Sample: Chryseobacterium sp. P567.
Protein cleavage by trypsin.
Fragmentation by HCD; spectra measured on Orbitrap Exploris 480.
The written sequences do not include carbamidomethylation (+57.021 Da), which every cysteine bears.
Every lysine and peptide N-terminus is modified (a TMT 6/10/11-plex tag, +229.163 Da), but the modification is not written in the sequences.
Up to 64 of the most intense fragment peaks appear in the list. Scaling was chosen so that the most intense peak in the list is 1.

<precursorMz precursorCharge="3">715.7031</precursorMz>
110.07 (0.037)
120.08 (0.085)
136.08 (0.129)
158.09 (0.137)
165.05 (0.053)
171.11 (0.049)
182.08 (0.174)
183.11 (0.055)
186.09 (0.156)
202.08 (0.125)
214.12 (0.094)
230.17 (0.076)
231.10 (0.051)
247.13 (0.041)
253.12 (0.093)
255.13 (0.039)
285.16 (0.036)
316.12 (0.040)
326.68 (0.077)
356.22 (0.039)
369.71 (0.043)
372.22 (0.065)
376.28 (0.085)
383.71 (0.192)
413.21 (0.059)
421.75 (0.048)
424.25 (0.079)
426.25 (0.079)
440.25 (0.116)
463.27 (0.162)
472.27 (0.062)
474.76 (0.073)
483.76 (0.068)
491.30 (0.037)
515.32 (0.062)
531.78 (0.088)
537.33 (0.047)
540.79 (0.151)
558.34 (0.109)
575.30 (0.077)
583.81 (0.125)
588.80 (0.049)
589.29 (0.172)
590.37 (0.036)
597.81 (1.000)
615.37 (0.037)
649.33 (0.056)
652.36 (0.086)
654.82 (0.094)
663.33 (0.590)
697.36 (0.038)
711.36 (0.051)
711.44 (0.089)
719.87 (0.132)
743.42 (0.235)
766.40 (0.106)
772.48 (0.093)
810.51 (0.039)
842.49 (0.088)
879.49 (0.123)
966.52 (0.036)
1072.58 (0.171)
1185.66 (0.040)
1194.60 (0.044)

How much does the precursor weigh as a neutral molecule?
Taking the proton mass 1.00728 off the m/z and then multiplying by 3 gives 2144.087 Da.

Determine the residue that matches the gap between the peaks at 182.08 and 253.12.
Gap 71.04: alanine (A), residue mass 71.04.

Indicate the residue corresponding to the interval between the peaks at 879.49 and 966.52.
That is a gap of 87.03, so it matches serine (S) (residue mass 87.03).

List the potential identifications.
GHLDNISNNMLIGAVNAY (prob. 99%)

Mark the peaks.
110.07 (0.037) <imm. H>
120.08 (0.085) <none>
136.08 (0.129) <imm. Y>
158.09 (0.137) <int. NA-CO>
165.05 (0.053) <none>
171.11 (0.049) <int. IG>
182.08 (0.174) <y(1)>
183.11 (0.055) <none>
186.09 (0.156) <int. NA>
202.08 (0.125) <none>
214.12 (0.094) <int. VN>
230.17 (0.076) <intact tag>
231.10 (0.051) <none>
247.13 (0.041) <none>
253.12 (0.093) <y(2)>
255.13 (0.039) <none>
285.16 (0.036) <int. AVN>
316.12 (0.040) <int. SNN>
326.68 (0.077) <b(4)²⁺>
356.22 (0.039) <none>
369.71 (0.043) <none>
372.22 (0.065) <none>
376.28 (0.085) <none>
383.71 (0.192) <b(5)²⁺>
413.21 (0.059) <none>
421.75 (0.048) <none>
424.25 (0.079) <b(2)>
426.25 (0.079) <none>
440.25 (0.116) <b(6)²⁺>
463.27 (0.162) <none>
472.27 (0.062) <none>
474.76 (0.073) <b(7)-H2O²⁺>
483.76 (0.068) <b(7)²⁺>
491.30 (0.037) <none>
515.32 (0.062) <none>
531.78 (0.088) <b(8)-H2O²⁺>
537.33 (0.047) <b(3)>
540.79 (0.151) <b(8)²⁺>
558.34 (0.109) <none>
575.30 (0.077) <none>
583.81 (0.125) <none>
588.80 (0.049) <b(9)-H2O²⁺>
589.29 (0.172) <b(9)-NH3²⁺>
590.37 (0.036) <none>
597.81 (1.000) <b(9)²⁺>
615.37 (0.037) <none>
649.33 (0.056) <none>
652.36 (0.086) <b(4)>
654.82 (0.094) <b(10)-NH3²⁺>
663.33 (0.590) <b(10)²⁺>
697.36 (0.038) <none>
711.36 (0.051) <b(11)-NH3²⁺>
711.44 (0.089) <none>
719.87 (0.132) <b(11)²⁺>
743.42 (0.235) <none>
766.40 (0.106) <b(5)>
772.48 (0.093) <none>
810.51 (0.039) <none>
842.49 (0.088) <none>
879.49 (0.123) <b(6)>
966.52 (0.036) <b(7)>
1072.58 (0.171) <none>
1185.66 (0.040) <none>
1194.60 (0.044) <b(9)>

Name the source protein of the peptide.
Aconitate hydratase A (AOB46_09485, A0A0N0ZYA3, Chryseobacterium indologenes), residues 583 to 600 (not unique: other genes encoding it, 2).

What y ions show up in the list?
y1 and y2.